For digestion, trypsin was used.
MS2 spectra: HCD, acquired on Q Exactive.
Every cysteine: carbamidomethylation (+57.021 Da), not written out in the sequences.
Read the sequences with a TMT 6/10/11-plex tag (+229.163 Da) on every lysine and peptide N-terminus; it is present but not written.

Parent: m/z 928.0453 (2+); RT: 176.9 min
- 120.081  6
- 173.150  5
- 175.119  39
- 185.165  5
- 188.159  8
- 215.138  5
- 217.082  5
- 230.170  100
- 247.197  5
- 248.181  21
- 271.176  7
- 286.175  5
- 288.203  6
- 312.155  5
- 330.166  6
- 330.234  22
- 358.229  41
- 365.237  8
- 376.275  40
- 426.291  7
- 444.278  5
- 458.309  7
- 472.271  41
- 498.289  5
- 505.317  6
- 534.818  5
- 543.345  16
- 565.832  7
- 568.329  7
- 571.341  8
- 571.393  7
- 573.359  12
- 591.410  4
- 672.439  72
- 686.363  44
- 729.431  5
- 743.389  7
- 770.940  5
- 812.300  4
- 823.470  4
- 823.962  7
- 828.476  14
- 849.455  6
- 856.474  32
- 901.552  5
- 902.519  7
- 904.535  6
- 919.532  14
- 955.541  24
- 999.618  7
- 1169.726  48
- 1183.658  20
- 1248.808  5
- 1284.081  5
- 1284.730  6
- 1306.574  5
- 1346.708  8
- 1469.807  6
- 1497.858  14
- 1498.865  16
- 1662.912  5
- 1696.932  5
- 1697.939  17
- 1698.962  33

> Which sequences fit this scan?
QNVDGLVLDTLAVIR
ID confidence: confident

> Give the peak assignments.
230.170 = cleaved tag; 672.439 = y6; 1169.726 = y11; 686.363 = b4; 472.271 = b2; 358.229 = b1; 175.119 = y1; 856.474 = b6; 955.541 = b7; 330.234 = a1; 1183.658 = b9; 543.345 = a3; 1498.865 = y14 iso1; 919.532 = parent-NH3++; 828.476 = a6; 1497.858 = y14; 571.341 = b3; 999.618 = y9; 458.309 = y4; 271.176 = y2-NH3; 743.389 = b5; 571.393 = y5; 330.166 = int. LDT; 288.203 = y2; 444.278 = a2; 215.138 = int. TL; 312.155 = int. LDT-H2O; 286.175 = int. TLA; 217.082 = int. DT